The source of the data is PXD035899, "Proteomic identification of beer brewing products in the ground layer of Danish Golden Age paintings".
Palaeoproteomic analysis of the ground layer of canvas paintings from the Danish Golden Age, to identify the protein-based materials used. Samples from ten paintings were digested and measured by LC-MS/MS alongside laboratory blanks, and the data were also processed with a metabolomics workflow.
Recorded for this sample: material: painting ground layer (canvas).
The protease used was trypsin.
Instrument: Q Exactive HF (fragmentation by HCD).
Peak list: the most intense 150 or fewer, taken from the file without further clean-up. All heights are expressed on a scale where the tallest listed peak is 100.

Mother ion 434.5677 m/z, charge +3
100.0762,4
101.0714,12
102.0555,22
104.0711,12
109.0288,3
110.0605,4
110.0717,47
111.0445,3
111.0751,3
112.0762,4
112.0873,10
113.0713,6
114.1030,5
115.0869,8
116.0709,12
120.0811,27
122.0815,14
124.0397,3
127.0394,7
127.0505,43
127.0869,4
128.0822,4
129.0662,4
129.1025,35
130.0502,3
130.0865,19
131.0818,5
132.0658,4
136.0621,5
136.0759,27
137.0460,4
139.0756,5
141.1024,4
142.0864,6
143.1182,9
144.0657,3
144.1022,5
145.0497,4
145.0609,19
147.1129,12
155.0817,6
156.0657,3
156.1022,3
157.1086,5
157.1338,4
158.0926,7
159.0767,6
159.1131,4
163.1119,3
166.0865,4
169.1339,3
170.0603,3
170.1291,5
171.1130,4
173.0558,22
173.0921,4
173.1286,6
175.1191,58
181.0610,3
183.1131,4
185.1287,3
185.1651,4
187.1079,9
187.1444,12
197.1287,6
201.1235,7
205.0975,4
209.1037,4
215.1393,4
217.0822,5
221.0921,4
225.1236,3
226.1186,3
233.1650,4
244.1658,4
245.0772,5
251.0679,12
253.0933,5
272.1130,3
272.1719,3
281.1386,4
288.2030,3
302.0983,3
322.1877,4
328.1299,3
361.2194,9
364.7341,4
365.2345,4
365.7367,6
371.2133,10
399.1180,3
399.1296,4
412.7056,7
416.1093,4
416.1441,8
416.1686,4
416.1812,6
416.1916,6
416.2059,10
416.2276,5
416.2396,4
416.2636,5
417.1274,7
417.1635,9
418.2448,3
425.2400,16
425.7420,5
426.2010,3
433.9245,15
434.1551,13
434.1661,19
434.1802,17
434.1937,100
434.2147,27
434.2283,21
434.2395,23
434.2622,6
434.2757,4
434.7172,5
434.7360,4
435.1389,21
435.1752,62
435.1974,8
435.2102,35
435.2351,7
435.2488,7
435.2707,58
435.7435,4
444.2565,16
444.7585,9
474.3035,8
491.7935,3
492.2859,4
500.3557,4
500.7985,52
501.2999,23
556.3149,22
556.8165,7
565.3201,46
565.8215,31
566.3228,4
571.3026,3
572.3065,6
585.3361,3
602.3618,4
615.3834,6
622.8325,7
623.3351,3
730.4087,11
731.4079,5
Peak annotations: 101.0714 [immonium Q], 102.0555 [immonium E], 112.0873 [immonium R-NH3], 145.0609 [a2], 157.1086 [y1-H2O], 158.0926 [y1-NH3], 173.0558 [b2], 175.1191 [y1], 302.0983 [b3], 361.2194 [y2], 444.2565 [y6 2+], 444.7585 [y6 2+ isotope], 474.3035 [y3], 491.7935 [y7-H2O 2+], 492.2859 [y7-NH3 2+], 500.7985 [y7 2+], 501.2999 [y7 2+ isotope], 556.3149 [y8-H2O 2+], 556.8165 [y8-H2O 2+ isotope], 565.3201 [y8 2+], 565.8215 [y8 2+ isotope], 566.3228 [y8 2+ 2nd isotope], 585.3361 [y4-NH3], 602.3618 [y4], 622.8325 [y9 2+], 623.3351 [y9 2+ isotope]
Peptide matches:
* GDELREQLK[+58.0055]R, probability 75%